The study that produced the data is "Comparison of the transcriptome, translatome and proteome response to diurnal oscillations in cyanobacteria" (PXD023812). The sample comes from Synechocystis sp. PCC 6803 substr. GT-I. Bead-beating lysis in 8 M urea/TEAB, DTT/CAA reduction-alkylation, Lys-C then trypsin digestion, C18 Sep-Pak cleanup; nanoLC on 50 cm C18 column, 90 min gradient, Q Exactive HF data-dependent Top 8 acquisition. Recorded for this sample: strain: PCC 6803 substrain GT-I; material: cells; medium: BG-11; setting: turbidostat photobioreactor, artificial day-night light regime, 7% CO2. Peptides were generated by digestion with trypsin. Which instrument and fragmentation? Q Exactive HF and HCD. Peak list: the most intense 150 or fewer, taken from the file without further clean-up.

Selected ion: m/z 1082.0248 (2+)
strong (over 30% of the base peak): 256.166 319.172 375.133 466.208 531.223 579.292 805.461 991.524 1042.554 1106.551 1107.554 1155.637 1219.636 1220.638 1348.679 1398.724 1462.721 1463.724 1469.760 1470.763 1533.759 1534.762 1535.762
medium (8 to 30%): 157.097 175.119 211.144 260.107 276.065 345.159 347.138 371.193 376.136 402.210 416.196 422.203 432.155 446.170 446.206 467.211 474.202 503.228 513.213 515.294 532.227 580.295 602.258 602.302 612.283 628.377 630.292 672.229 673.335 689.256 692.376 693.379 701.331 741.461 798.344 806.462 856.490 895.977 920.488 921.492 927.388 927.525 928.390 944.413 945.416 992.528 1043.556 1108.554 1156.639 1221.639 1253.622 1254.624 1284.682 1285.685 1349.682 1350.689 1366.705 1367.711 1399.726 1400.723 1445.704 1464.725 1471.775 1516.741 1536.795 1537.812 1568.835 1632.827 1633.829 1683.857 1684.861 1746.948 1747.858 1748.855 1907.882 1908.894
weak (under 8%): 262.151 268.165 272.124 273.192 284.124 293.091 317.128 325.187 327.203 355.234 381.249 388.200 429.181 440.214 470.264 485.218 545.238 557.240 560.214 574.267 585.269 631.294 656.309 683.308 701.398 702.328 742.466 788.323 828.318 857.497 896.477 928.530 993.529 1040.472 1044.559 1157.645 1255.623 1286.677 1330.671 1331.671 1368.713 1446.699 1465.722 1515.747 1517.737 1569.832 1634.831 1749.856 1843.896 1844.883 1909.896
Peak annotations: 157.097: b2; 175.119: y1; 256.166: b3; 260.107: int VC[Carbamidomethyl]; 262.151: y2; 276.065: int C[Carbamidomethyl]D; 319.172: y3; 375.133: int VC[Carbamidomethyl]D; 376.136: int VC[Carbamidomethyl]D iso1; 388.200: a4; 402.210: y4-64; 416.196: b4; 446.170: int C[Carbamidomethyl]DVA; 466.208: y4; 467.211: y4 iso1; 474.202: int VVC[Carbamidomethyl]D; 503.228: a5; 513.213: b5-18; 515.294: y5-64; 531.223: b5; 532.227: b5 iso1; 579.292: y5; 580.295: y5 iso1; 612.283: b6-18; 628.377: y6-64; 630.292: b6; 631.294: b6 iso1; 673.335: a7; 692.376: y6; 693.379: y6 iso1; 701.331: b7; 702.328: b7 iso1; 741.461: y7-64; 742.466: y7-64 iso1; 798.344: b8-17; 805.461: y7; 806.462: y7 iso1; 856.490: y8-64; 857.497: y8-64 iso1; 920.488: y8; 921.492: y8 iso1; 927.388: b9-17; 927.525: y9-64; 928.390: b9-17 iso1; 928.530: y9-64 iso1; 944.413: b9; 945.416: b9 iso1; 991.524: y9; 992.528: y9 iso1; 993.529: y9 iso2; 1040.472: b10-17; 1042.554: y10-64; 1043.556: y10-64 iso1; 1044.559: y10-64 iso2; 1106.551: y10; 1107.554: y10 iso1; 1108.554: y10 iso2; 1155.637: y11-64; 1156.639: y11-64 iso1; 1157.645: y11-64 iso2; 1219.636: y11; 1220.638: y11 iso1; 1221.639: y11 iso2; 1284.682: y12-64; 1285.685: y12-64 iso1; 1286.677: y12-64 iso2; 1330.671: y12-18; 1331.671: y12-18 iso1; 1348.679: y12; 1349.682: y12 iso1; 1350.689: y12 iso2; 1398.724: y13-64; 1399.726: y13-64 iso1; 1400.723: y13-64 iso2; 1445.704: y13-17; 1446.699: y13-17 iso1; 1462.721: y13; 1463.724: y13 iso1; 1464.725: y13 iso2; 1465.722: y13 iso3; 1469.760: y14-64; 1470.763: y14-64 iso1; 1471.775: y14-64 iso2; 1515.747: y14-18; 1516.741: y14-17; 1517.737: y14-17 iso1; 1533.759: y14; 1534.762: y14 iso1; 1535.762: y14 iso2; 1568.835: y15-64; 1569.832: y15-64 iso1; 1632.827: y15; 1633.829: y15 iso1; 1634.831: y15 iso2; 1683.857: y16-64; 1684.861: y16-64 iso1; 1747.858: y16; 1748.855: y16 iso1; 1749.856: y16 iso2; 1843.896: y17-64; 1907.882: y17; 1908.894: y17 iso1; 1909.896: y17 iso2
Potential peptides: {"GVVC[Carbamidomethyl]DVANEIDADLIIM[Oxidation]GSR": 0.99}
Elemental formula: C89H151N25O33S2
Calculated mass: 2162.0348 Da
Precursor error: +0.1 ppm
Share of listed intensity explained: 86%
Backbone bonds with an ion: 18 of 19
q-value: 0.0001
Species: Synechocystis sp.
Order not fixed by the main ion series: G1-V2